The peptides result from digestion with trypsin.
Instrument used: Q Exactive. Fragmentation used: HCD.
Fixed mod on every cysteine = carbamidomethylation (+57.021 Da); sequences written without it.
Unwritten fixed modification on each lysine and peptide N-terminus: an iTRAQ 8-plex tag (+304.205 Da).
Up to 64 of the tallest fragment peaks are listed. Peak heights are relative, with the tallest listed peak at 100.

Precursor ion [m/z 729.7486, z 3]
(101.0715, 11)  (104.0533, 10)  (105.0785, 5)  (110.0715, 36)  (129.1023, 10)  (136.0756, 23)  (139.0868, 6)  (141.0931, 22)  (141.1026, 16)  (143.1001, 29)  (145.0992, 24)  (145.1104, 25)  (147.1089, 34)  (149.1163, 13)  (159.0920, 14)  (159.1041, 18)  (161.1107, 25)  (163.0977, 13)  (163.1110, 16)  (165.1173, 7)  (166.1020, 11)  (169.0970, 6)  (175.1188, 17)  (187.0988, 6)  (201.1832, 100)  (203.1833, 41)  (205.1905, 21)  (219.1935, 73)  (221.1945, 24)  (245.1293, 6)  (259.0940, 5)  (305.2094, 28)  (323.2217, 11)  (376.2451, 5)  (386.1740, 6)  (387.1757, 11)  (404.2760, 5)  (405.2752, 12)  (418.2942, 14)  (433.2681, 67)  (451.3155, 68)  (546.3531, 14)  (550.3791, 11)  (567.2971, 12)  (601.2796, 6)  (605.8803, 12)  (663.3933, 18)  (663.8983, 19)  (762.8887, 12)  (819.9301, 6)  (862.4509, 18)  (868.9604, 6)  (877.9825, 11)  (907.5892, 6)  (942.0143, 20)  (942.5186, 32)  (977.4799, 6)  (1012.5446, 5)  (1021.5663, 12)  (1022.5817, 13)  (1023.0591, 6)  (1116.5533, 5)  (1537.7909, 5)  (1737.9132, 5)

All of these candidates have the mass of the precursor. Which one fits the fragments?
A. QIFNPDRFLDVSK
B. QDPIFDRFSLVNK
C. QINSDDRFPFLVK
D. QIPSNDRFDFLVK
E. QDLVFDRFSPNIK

QINSDDRFPFLVK, choice C. Matched b and y ions: 5 for A, 4 for B, 13 for C, 7 for D and 4 for E.

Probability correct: 0.99
Annotation: 451.32 [y1], 433.27 [b1], 305.21 [tag ion], 663.90 [y8²⁺+i], 862.45 [b5], 663.39 [y8²⁺], 546.35 [b2], 605.88 [y7²⁺], 762.89 [b10²⁺], 567.30 [b7²⁺], 405.28 [a1], 877.98 [y12²⁺], 550.38 [y2], 101.07 [imm. Q], 977.48 [b6], 868.96 [b12²⁺], 907.59 [y5], 1737.91 [y12-NH3], 1116.55 [b7-NH3]